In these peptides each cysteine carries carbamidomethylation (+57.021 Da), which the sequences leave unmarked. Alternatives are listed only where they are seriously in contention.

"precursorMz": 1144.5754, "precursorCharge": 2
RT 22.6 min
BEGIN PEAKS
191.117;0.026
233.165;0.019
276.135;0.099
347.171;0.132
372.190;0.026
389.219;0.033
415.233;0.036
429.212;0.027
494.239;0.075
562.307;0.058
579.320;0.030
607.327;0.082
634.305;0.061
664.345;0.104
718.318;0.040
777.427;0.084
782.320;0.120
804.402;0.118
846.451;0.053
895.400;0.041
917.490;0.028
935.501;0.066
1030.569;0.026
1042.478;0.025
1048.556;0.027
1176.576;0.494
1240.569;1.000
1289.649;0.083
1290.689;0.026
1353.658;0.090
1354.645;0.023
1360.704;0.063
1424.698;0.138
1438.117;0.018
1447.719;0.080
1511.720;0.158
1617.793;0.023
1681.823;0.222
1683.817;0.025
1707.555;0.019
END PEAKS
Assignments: {"y6": 782.320, "y7 +I": 895.400, "y8 +F": 1042.478, "y10 +PT": 1240.569, "y11 +L": 1353.658, "y12 +A": 1424.698, "y13 +S": 1511.720, "y15 +GL": 1681.823, "b3 +AFQ": 347.171, "b4 +F": 494.239, "b5 +L": 607.327, "b6 +G": 664.345, "b7 +L": 777.427, "b9 +SA": 935.501, "y2-H2O": 276.135, "y6-CH4SO": 718.318, "y10-CH4SO": 1176.576, "y11-CH4SO": 1289.649, "y13-CH4SO": 1447.719, "y14-NH3++": 804.402, "b8-H2O": 846.451, "b9-H2O": 917.490, "b10-H2O": 1030.569, "a2": 191.117, "internal QFL": 389.219}
Leading candidate: AFQFLGLSALPTFICNDVM[Oxidation]K (0.99)
Mods: oxidation on M19
Formula: C105H162N24O29S2
Calculated monoisotopic mass: 2287.1381 Da
Matched intensity: 88%
Backbone bonds with an ion: 11 of 19
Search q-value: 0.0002
Order not shown by the fragments: A1-Q3, P11-T12, C15-K20

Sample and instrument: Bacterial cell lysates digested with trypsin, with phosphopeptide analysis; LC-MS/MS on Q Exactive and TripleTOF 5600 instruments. Conditions of this sample: organism: Helicobacter pylori. The peptides come from proteins digested with trypsin.